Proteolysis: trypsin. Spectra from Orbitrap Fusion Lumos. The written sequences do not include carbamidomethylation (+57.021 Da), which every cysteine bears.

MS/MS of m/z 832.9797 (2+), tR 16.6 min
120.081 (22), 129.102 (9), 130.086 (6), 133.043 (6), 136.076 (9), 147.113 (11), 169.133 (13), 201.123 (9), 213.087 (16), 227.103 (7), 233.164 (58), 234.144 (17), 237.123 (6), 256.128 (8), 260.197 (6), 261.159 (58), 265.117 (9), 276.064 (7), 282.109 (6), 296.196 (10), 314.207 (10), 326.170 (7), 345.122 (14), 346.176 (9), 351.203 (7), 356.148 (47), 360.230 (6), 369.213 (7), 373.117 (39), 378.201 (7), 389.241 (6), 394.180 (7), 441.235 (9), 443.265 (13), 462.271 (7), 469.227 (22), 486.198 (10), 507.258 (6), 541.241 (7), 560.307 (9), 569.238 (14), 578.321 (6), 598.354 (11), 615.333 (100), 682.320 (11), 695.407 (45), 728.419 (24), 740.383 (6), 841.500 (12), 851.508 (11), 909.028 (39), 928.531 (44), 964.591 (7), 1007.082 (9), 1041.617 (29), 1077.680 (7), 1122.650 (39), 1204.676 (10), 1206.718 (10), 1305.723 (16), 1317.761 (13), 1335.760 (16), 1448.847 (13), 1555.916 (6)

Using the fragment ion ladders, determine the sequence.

Precursor record: m/z 832.9797 | charge 2+ | neutral mass 1663.945 Da.

Start at 19.018 (water plus a proton) and follow the y series from the C-terminus:
y1 147.113: +128.095 = K
y2 260.197: +113.084 = L/I
y3 389.241: +129.044 = E
y5 615.333: +226.092 = a gap that fits E + P (order open)
y6 728.419: +113.086 = L/I
y7 841.500: +113.081 = L/I
y8 928.531: +87.031 = S
y9 1041.617: +113.086 = L/I
y10 1204.676: +163.059 = Y
y11 1305.723: +101.047 = T
Taking the last y ion from MH+ leaves 359.23 = residues not identified by this step

Beginning at a proton (1.007), read the b ions from the N-terminus:
b2 261.159: +260.152 = a gap that fits F + L/I (order open)
b3 360.230: +99.071 = V

These singly charged ions give only part of the sequence: [260.152 Da]VTYLSLL[226.092 Da]ELK. Leu and Ile weigh the same, so both are written L.

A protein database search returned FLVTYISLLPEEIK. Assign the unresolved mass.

260.152 Da is FL, whose residues add up to 260.152.
226.092 Da is PE, whose residues add up to 226.095.
Total: 1663.944 Da calculated, 1663.945 Da from the precursor.

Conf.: 0.99
Peak annotations:
147.113 → y1+
260.197 → y2+
389.241 → y3+
615.333 → y5+
728.419 → y6+
841.500 → y7+
928.531 → y8+
1041.617 → y9+
1204.676 → y10+
1305.723 → y11+
261.159 → b2+
360.230 → b3+
129.102 → y1-H2O+
130.086 → y1-NH3+
443.265 → b4-H2O+
233.164 → a2+
201.123 → internal VT
227.103 → internal PE
237.123 → internal TY-CO
265.117 → internal TY
296.196 → internal LVT-H2O
314.207 → internal LVT
378.201 → internal TYI
469.227 → internal LPEE
120.081 → Imm-F
136.076 → Imm-Y